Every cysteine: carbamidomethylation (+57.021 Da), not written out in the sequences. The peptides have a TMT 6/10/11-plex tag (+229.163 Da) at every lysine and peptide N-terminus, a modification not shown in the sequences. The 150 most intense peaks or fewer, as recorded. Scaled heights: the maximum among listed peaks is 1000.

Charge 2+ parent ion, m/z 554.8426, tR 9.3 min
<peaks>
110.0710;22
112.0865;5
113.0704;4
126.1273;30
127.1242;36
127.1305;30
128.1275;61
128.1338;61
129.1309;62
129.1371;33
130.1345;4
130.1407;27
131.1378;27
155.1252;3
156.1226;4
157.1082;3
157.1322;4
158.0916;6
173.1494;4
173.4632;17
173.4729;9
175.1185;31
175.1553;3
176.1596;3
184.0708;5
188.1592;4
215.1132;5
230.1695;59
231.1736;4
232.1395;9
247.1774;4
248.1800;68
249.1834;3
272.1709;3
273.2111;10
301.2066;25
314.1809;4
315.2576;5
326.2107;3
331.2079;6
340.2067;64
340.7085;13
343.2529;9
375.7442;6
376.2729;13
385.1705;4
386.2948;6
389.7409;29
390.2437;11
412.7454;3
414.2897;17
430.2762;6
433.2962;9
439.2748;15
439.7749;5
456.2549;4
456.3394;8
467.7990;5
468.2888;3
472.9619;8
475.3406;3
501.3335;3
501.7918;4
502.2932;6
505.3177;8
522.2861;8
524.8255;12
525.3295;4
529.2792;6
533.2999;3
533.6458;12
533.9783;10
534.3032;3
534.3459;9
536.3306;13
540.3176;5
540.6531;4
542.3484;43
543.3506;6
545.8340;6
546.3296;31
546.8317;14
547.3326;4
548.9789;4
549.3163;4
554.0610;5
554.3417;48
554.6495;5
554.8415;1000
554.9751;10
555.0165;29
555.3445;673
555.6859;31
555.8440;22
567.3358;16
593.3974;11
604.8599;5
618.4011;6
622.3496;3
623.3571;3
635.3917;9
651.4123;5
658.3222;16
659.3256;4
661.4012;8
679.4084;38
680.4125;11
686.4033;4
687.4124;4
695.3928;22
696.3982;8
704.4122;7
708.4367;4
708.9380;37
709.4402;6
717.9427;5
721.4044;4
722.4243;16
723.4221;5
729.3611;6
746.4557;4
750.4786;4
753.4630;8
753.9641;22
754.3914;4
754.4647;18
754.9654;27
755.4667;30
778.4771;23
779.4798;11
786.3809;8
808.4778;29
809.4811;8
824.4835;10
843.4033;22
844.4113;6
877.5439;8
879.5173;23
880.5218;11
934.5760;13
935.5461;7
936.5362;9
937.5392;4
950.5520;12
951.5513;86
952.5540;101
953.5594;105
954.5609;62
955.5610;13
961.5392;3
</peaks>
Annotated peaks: y1 = 175.12, y2 = 232.14, y3 = 331.21, y4 = 430.28, y5 = 567.34, y6 = 695.39, y7 = 808.48, b1 = 301.21, b2 = 414.29, b3 = 542.35, b4 = 679.41, b4++ = 340.21, b5 = 778.48, b5++ = 389.74, b6 = 877.54, b6++ = 439.27, y1-H2O = 157.11, y1-NH3 = 158.09, y2-NH3 = 215.11, y3-NH3 = 314.18, b4-H2O = 661.40, a1 = 273.21, a2 = 386.29, a4 = 651.41, a5 = 750.48, parent-H2O++ = 545.83, parent-NH3++ = 546.33, parent++ = 554.84, imm. H = 110.07, imm. R-NH3 = 112.09, tag ion = 230.17, reporter ion = 126.13, reporter ion = 127.12, reporter ion = 127.13, reporter ion = 128.13, reporter ion = 128.13, reporter ion = 129.13, reporter ion = 129.14, reporter ion = 130.13, reporter ion = 130.14, reporter ion = 131.14, tag ion isotope = 231.17, b4++ isotope = 340.71, b5++ isotope = 390.24, b6++ isotope = 439.77, b3 isotope = 543.35, parent-NH3++ isotope = 546.83, parent-NH3++ 2nd isotope = 547.33, parent++ isotope = 555.34, parent++ 2nd isotope = 555.84, b4 isotope = 680.41, y6 isotope = 696.40, b5 isotope = 779.48, y7 isotope = 809.48
Leading candidate: AIQHVVGR
Assignment confidence: near certain, 99%
Modifications: only the fixed ones
Chemical formula: C46[13C]4H86N15[15N]O12
Calculated monoisotopic mass: 1107.6716 Da
Error: -0.8 ppm
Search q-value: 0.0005
Source protein: Delta 8-(E)-sphingolipid desaturase (CTHT_0048580, G0SB19)
Location: 59-66
Organism: Chaetomium thermophilum
Observed mass: 1107.671 Da
Order taken from the database: none

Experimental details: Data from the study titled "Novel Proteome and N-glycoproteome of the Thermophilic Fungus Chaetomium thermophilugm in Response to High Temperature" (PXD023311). Organism(s): Thermochaetoides thermophila. Peptides were produced with trypsin as the protease. Acquisition details: instrument Q Exactive Plus, fragmentation HCD.